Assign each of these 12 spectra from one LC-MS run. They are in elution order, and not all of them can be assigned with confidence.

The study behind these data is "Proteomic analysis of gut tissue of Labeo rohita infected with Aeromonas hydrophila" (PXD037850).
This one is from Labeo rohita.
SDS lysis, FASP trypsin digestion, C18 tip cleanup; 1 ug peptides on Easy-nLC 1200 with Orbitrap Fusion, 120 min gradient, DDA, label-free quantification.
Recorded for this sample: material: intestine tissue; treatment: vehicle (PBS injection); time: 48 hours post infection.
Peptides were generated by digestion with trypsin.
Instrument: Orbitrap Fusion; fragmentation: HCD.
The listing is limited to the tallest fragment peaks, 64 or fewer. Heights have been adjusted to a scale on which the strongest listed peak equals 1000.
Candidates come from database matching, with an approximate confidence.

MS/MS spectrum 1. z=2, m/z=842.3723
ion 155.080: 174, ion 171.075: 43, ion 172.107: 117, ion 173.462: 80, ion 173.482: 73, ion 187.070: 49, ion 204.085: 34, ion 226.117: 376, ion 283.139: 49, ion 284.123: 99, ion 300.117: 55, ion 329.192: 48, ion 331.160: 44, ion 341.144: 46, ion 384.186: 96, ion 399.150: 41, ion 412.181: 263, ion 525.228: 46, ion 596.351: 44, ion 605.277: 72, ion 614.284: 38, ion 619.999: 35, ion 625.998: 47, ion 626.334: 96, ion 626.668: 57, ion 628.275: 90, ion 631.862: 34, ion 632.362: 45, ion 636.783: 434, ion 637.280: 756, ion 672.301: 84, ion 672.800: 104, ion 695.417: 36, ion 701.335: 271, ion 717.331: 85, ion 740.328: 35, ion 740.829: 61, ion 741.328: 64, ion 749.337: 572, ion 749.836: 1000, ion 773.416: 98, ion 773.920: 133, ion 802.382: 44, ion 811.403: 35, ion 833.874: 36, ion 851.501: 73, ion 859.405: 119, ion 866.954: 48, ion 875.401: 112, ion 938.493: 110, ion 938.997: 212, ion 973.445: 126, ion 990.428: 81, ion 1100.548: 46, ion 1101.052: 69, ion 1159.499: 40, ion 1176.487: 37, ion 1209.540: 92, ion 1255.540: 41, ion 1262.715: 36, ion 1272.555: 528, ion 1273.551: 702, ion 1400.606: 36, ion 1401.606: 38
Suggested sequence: GEPGAP(+15.99)GENGTP(+15.99)GAMGPR
Certainty: 55%
Close rivals: GEPGAP(+15.99)GENGTPGAM(+15.99)GPR (20%)
Positional isomers that this scan does not fully resolve.
Ion assignments under the best match: 329.192: y3, 701.335: y7, 802.382: y8, 859.405: y9, 973.445: y10, 1159.499: y12, 1272.555: y13, 636.783: y13(2+), 672.301: y14(2+), 1400.606: y15, 749.337: y16(2+), 187.070: b2, 284.123: b3, 341.144: b4, 412.181: b5, 525.228: b6, 1255.540: y13-17, 628.275: y13-17(2+), 740.328: y16-18(2+), 740.829: y16-17(2+), 384.186: a5, 226.117: internal PGA, 300.117: internal P(+15.99)GE, 672.800: y14(2+) M+1, 741.328: y16-17(2+) M+1, 749.836: y16(2+) M+1, 1273.551: y13 M+1, 1401.606: y15 M+1

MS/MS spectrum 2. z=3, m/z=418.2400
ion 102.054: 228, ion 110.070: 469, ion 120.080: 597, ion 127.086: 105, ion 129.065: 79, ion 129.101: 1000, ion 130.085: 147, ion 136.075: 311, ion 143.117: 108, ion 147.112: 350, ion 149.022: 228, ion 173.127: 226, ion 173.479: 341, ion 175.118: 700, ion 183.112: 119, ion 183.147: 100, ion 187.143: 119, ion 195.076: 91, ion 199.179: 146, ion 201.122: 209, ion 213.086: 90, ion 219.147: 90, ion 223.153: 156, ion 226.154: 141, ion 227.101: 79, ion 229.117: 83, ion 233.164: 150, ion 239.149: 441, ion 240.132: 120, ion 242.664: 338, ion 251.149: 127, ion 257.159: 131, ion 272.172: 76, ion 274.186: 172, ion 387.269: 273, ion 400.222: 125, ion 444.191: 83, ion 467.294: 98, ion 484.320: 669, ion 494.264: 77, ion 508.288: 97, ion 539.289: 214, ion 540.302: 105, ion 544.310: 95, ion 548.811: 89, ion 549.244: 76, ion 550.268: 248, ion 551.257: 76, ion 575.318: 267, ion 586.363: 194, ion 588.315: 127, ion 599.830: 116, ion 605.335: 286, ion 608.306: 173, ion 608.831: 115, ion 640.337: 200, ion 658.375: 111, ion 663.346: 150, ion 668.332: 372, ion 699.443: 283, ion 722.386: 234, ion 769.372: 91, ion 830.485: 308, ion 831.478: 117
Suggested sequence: (+57.02)-VRPEETPLVR
Certainty: 40%
Close rivals: VRPE(+57.02)ETPLVR (35%)
Positional isomers that this scan does not fully resolve.
Ion assignments under the best match: 175.118: y1, 274.186: y2, 387.269: y3, 484.320: y4, 242.664: y4(2+), 548.811: y9(2+), 539.289: b4, 668.332: b5, 769.372: b6, 257.159: y2-17, 467.294: y4-17, 129.101: a1, 640.337: a5, 102.054: E immonium

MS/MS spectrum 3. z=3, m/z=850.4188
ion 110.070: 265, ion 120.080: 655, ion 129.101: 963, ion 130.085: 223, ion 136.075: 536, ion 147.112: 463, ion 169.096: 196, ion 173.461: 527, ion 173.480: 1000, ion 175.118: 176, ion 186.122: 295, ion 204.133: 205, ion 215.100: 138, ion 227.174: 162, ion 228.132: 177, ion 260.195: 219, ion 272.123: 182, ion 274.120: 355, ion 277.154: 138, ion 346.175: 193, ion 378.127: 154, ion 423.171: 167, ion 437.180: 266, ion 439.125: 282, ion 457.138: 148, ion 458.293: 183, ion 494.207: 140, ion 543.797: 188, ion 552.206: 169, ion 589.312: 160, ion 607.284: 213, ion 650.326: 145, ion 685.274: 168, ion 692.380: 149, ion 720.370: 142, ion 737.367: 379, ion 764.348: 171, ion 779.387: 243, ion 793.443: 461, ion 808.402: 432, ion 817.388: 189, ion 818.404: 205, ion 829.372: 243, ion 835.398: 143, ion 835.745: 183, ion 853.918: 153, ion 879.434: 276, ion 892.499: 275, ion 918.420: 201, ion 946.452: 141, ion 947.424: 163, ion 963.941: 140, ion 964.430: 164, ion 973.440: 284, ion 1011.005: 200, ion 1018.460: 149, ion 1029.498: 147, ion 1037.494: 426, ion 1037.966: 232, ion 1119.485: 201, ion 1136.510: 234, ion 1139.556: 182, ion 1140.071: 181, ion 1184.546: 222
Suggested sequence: VDGEEEKELASEFH(+57.02)VTSFPTLK
Certainty: 35%
Ion assignments: 147.112: y1, 260.195: y2, 458.293: y4, 692.380: y6, 793.443: y7, 892.499: y8, 543.797: y9(2+), 1139.556: y19(2+), 817.388: y21(3+), 215.100: b2, 272.123: b3, 829.372: b14(2+), 129.101: y1-18, 130.085: y1-17, 963.941: b17-18(2+), 964.430: b17-17(2+), 1037.966: b18-17(2+), 1136.510: b20-18(2+), 346.175: internal FPT, 110.070: H immonium, 120.080: F immonium

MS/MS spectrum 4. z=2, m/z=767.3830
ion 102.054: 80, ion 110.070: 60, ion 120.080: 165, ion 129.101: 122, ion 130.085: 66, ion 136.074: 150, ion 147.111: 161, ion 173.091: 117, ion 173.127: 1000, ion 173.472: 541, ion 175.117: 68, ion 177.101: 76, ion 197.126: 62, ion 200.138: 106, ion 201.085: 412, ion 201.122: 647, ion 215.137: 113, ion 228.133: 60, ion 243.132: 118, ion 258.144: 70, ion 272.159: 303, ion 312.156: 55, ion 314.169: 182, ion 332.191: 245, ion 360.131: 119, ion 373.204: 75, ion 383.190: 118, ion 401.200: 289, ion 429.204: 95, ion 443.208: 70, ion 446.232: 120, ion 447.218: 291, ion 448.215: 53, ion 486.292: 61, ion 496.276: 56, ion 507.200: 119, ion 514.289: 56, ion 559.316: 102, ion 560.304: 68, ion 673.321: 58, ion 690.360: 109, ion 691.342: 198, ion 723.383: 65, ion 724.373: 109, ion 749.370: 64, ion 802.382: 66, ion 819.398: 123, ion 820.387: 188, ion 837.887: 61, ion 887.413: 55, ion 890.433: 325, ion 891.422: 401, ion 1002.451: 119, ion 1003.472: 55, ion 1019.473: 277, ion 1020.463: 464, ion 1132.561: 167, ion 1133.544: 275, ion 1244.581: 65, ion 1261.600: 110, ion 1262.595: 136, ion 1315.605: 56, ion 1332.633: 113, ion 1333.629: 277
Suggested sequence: SIAELEAEMLN(+0.98)GQK
Certainty: 85%
PTMs: deamidation on N11; Molecular formula: C64H108N16O25S; Precursor error: +8.0 ppm; Explained intensity: 65%; Bond coverage: 11 of 13; Order not shown by the fragments: S1-I2, G12-Q13
Ion assignments: 147.111: y1, 332.191: y3, 447.218: y4, 560.304: y5, 691.342: y6, 820.387: y7, 891.422: y8, 1020.463: y9, 1133.544: y10, 1262.595: y11, 1333.629: y12, 201.122: b2, 272.159: b3, 401.200: b4, 514.289: b5, 129.101: y1-18, 130.085: y1-17, 258.144: y2-17, 802.382: y7-18, 1002.451: y9-18, 1244.581: y11-18, 1315.605: y12-18, 383.190: b4-18, 496.276: b5-18, 173.127: a2, 373.204: a4, 486.292: a5, 173.091: internal AE-28, 201.085: internal AE, 215.137: internal EL-28, 243.132: internal EL, 314.169: internal IAE, 102.054: E immonium

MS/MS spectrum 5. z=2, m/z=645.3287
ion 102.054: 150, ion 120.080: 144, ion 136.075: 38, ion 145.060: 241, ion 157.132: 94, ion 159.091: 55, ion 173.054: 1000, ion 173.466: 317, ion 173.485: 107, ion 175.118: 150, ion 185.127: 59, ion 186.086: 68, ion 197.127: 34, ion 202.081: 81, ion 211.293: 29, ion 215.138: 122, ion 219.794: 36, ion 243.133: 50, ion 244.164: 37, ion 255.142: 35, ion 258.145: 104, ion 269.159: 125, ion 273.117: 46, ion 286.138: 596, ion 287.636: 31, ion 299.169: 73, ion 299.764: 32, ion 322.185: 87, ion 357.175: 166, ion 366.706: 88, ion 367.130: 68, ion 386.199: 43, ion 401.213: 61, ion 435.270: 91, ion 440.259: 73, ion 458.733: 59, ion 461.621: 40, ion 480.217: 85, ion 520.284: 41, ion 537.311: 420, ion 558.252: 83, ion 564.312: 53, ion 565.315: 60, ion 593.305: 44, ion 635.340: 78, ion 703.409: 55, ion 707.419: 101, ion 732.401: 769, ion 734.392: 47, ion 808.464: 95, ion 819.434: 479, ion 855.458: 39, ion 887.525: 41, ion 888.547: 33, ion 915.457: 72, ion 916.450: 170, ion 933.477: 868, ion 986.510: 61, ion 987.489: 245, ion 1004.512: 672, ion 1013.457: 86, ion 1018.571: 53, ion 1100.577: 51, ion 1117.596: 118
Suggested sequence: (+43.01)-EIANSPAELFR
Certainty: 90%
PTMs: carbamylation on the N-terminus; Molecular formula: C56H88N16O19; Precursor error: +1.3 ppm; Explained intensity: 76%; Bond coverage: 9 of 10; Protein match: Phosphorylase b kinase regulatory subunit (ROHU_015029, A0A498NR97); Order not shown by the fragments: P6-A7
Ion assignments: 175.118: y1, 322.185: y2, 435.270: y3, 564.312: y4, 732.401: y6, 366.706: y6(2+), 819.434: y7, 933.477: y8, 1004.512: y9, 1117.596: y10, 173.054: b1, 286.138: b2, 357.175: b3, 558.252: b5, 401.213: y7-18(2+), 915.457: y8-18, 916.450: y8-17, 458.733: y8-17(2+), 986.510: y9-18, 987.489: y9-17, 1100.577: y10-17, 145.060: a1, 258.145: a2, 157.132: internal IA-28, 185.127: internal IA, 186.086: internal AN, 202.081: internal NS, 215.138: internal EL-28, 243.133: internal EL, 273.117: internal ANS, 299.169: internal IAN, 386.199: internal IANS, 102.054: E immonium, 120.080: F immonium

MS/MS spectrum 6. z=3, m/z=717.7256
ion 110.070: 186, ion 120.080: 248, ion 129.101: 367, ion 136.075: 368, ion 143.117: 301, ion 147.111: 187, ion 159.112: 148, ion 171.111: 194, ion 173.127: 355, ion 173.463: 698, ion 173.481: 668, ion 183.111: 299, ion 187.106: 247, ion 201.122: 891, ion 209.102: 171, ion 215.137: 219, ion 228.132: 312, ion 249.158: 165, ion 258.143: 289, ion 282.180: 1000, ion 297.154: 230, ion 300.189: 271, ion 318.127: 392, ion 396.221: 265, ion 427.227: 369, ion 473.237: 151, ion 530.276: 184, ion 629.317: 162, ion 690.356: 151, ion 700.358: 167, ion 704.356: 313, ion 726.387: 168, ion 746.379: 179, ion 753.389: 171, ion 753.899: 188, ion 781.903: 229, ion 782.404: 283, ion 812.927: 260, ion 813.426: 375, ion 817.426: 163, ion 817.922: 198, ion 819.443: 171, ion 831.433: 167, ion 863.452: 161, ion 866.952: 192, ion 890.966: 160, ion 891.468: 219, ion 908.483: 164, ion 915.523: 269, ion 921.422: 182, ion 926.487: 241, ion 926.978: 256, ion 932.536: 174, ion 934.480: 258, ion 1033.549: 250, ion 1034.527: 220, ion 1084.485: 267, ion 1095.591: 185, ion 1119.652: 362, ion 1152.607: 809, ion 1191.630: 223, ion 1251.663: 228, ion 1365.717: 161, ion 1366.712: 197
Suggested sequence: ISVAGVTSANVGYLAHAIHAVT
Certainty: 99%
PTMs: none; Molecular formula: C96H155N27O29; Precursor error: +3.1 ppm; Explained intensity: 43%; Bond coverage: 11 of 21; Cleavage: one end was not made by the enzyme; Order not shown by the fragments: I1-S2, G5-V6, T7-A9, A15-I18, H19-T22
Ion assignments: 427.227: y4, 819.443: y8, 932.536: y9, 1095.591: y10, 1152.607: y11, 1251.663: y12, 1365.717: y13, 812.927: y16(2+), 890.966: y18(2+), 926.487: y19(2+), 201.122: b2, 300.189: b3, 753.389: y15-18(2+), 183.111: b2-18, 282.180: b3-18, 173.127: a2, 228.132: internal VAG, 258.143: internal SVA, 110.070: H immonium, 136.075: Y immonium, 813.426: y16(2+) M+1, 891.468: y18(2+) M+1, 1366.712: y13 M+1

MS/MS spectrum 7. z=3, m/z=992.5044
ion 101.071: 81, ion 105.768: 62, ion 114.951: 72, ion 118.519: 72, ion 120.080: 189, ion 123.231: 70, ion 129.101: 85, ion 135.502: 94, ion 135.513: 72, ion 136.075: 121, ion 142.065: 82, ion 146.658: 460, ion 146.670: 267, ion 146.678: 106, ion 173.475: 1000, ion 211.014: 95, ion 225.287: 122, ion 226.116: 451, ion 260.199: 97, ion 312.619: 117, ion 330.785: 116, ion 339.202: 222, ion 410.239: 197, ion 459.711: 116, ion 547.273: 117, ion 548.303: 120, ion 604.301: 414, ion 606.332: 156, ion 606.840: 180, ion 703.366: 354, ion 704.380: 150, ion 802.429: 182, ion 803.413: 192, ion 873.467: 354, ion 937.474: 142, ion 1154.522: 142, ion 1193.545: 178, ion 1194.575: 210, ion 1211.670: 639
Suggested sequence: LQDAFSSIGQSC(+57.02)NLELPQIAVVGGQSAGK selected as M+1
Certainty: 60%
Ion assignments: 547.273: y6, 604.301: y7, 703.366: y8, 802.429: y9, 873.467: y10, 1211.670: y13, 606.332: y13(2+), 129.101: y1-18, 101.071: Q immonium, 120.080: F immonium

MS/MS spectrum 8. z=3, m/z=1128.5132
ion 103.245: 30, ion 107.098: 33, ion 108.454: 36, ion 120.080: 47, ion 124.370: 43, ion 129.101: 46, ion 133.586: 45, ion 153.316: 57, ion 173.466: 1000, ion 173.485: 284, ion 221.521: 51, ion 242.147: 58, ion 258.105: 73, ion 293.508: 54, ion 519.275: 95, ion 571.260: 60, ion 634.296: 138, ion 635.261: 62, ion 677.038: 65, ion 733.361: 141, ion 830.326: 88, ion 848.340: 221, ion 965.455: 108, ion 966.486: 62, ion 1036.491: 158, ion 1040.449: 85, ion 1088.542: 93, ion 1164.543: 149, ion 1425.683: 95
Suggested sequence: M(+15.99)TGQAEDVPALEEQEQDAFLQATMVDTDVGK selected as M+1
Certainty: 40%
Close rivals: M(+15.99)TGQAEDVPALEEQEQ(+0.98)DAFLQATMVDTDVGK (10%); M(+15.99)TGQAEDVPALEEQ(+0.98)EQDAFLQATMVDTDVGK (5%)
Either deamidation, or the instrument picked a heavier isotope.
Ion assignments under the best match: 519.275: y5, 634.296: y6, 733.361: y7, 965.455: y9, 1036.491: y10, 1164.543: y11, 848.340: b8, 129.101: y1-18, 830.326: b8-18, 120.080: F immonium

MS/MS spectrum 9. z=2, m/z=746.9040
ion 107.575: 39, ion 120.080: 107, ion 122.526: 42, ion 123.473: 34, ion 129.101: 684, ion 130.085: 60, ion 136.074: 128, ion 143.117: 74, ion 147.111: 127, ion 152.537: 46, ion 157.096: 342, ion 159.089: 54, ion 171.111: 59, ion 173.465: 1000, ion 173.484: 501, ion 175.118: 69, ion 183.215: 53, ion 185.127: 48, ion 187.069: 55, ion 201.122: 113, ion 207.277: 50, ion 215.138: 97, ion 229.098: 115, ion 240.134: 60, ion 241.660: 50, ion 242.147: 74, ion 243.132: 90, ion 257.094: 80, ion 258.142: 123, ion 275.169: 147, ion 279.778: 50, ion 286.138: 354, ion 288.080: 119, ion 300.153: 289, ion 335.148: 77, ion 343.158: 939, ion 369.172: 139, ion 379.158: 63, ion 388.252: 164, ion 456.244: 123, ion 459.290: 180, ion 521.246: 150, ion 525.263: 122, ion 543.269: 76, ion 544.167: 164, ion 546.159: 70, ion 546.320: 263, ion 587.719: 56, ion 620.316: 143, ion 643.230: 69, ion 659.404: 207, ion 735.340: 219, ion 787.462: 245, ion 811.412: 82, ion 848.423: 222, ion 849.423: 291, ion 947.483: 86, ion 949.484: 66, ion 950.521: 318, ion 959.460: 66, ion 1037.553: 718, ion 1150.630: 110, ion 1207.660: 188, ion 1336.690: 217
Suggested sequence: (+43.01)-IEGLSYQLSALQK
Certainty: 90%
PTMs: carbamylation on the N-terminus; Molecular formula: C66H109N17O22; Precursor error: +0.1 ppm; Explained intensity: 60%; Bond coverage: 12 of 12; Order not shown by the fragments: none
Ion assignments: 147.111: y1, 275.169: y2, 388.252: y3, 459.290: y4, 546.320: y5, 659.404: y6, 787.462: y7, 950.521: y8, 1037.553: y9, 1150.630: y10, 1207.660: y11, 1336.690: y12, 157.096: b1, 286.138: b2, 343.158: b3, 456.244: b4, 543.269: b5, 947.483: b8, 130.085: y1-17, 525.263: b5-18, 129.101: a1, 258.142: a2, 143.117: internal GL-28, 171.111: internal GL, 185.127: internal AL, 187.069: internal EG, 201.122: internal LS, 242.147: internal QL, 300.153: internal EGL, 379.158: internal SYQ, 136.074: Y immonium

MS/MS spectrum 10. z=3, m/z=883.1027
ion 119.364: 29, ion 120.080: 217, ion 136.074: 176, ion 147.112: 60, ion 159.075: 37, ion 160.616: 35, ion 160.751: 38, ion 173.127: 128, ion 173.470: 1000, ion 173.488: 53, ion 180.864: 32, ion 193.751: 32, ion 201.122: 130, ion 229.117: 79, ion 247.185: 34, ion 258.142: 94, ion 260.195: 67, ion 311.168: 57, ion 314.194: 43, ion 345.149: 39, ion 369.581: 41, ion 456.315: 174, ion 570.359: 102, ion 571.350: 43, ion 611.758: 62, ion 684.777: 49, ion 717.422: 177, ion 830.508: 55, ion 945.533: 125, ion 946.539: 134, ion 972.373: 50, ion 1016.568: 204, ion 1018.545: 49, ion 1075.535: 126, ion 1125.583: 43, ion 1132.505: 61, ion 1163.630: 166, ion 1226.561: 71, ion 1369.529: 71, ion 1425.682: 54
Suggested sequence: TVGM(+15.99)VAGDEESYEVFADLFNPVIK selected as M+1
Certainty: 90%
PTMs: oxidation on M4; Molecular formula: C119H180N26O40S; Explained intensity: 51%; Bond coverage: 11 of 23; Order not shown by the fragments: T1-V2, M4-V14, P21-V22
Ion assignments: 147.112: y1, 260.195: y2, 456.315: y4, 570.359: y5, 717.422: y6, 830.508: y7, 945.533: y8, 1016.568: y9, 1163.630: y10, 201.122: b2, 258.142: b3, 173.127: a2, 229.117: internal EV, 311.168: internal NPV, 120.080: F immonium, 136.074: Y immonium, 946.539: y8 M+1

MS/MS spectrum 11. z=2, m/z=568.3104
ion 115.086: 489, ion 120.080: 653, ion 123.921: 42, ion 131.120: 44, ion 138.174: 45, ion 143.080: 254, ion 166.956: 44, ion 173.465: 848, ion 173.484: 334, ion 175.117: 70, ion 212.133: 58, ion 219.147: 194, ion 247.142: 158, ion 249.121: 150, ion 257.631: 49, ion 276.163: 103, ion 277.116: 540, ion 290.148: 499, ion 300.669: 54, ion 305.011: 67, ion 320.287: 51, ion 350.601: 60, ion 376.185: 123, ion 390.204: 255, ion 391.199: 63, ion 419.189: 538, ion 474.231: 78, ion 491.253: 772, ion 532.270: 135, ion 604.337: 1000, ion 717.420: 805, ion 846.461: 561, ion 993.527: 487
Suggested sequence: (+43.01)-VFELLTNTR
Certainty: 90%
PTMs: carbamylation on the N-terminus; Molecular formula: C50H82N14O16; Precursor error: +2.6 ppm; Explained intensity: 77%; Bond coverage: 8 of 8; Order not shown by the fragments: none
Ion assignments: 175.117: y1, 276.163: y2, 390.204: y3, 491.253: y4, 604.337: y5, 717.420: y6, 846.461: y7, 993.527: y8, 143.080: b1, 290.148: b2, 419.189: b3, 532.270: b4, 474.231: y4-17, 115.086: a1, 249.121: internal FE-28, 277.116: internal FE, 120.080: F immonium

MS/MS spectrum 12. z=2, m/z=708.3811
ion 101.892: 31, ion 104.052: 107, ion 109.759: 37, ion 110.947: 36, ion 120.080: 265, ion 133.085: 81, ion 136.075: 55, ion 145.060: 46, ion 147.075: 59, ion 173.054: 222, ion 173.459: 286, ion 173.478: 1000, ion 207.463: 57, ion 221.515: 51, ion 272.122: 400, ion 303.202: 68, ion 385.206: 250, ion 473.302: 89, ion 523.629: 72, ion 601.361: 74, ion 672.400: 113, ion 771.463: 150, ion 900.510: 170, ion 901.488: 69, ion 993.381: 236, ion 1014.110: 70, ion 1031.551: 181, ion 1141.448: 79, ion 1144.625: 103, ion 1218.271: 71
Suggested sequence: (+43.01)-EVLMEVAQGLGVK
Certainty: 90%
PTMs: carbamylation on the N-terminus; Molecular formula: C61H106N16O20S; Precursor error: -1.0 ppm; Explained intensity: 44%; Bond coverage: 9 of 12; Protein match: Purine nucleoside phosphorylase (H4Q32_005270, A0ABQ8N341); Order not shown by the fragments: G9-L10, G11-K13
Ion assignments: 303.202: y3, 473.302: y5, 601.361: y6, 672.400: y7, 771.463: y8, 900.510: y9, 1031.551: y10, 1144.625: y11, 173.054: b1, 272.122: b2, 385.206: b3, 145.060: a1, 104.052: M immonium